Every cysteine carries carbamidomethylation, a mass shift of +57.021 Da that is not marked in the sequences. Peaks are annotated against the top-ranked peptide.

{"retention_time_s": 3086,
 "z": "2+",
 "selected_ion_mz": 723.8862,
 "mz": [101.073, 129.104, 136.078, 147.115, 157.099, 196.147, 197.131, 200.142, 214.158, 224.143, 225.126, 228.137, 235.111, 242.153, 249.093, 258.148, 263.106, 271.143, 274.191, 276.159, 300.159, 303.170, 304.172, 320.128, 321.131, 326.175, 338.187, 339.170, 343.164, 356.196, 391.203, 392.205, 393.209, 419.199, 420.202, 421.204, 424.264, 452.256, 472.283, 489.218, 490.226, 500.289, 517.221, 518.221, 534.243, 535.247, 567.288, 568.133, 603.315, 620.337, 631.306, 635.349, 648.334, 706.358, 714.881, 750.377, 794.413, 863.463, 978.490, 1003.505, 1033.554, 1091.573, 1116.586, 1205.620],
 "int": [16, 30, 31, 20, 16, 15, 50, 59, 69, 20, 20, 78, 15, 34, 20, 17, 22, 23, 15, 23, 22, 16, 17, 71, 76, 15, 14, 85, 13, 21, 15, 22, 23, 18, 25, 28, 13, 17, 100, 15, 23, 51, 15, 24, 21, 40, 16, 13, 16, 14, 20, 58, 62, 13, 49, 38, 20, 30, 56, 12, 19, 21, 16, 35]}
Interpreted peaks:
147.115: y1 +K
276.159: y2 +E
472.283: y4 +PV
635.349: y5 +Y
750.377: y6 +D
863.463: y7 +I
978.490: y8 +D
1091.573: y9 +L
1205.620: y10 +N
603.315: y10²⁺
242.153: b2 +QL
356.196: b3 +N
129.104: y1-H2O
258.148: y2-H2O
224.143: b2-H2O
225.126: b2-NH3
338.187: b3-H2O
339.170: b3-NH3
452.256: b4-NH3
567.288: b5-NH3
794.413: b7-H2O
101.073: a1
214.158: a2
714.881: prec-H2O²⁺
197.131: internal-PV
200.142: internal-LN-CO
228.137: internal-LN
326.175: internal-PVE
343.164: internal-NLD
136.078: immonium Y
Suggested sequence: QLNLDIDYPVEK (confidence 0.99)
Mods: none
Chemical formula: C65H103N15O22
Precursor error: +12.2 ppm
Share of listed intensity explained: 56%
Bonds covered: 9 of 11

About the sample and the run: Conditions of this sample: material: bacterial cells; medium: meat simulation medium; time: exponential growth phase. The digesting enzyme was trypsin. Mass spectrometer Q Exactive HF-X, fragmentation HCD.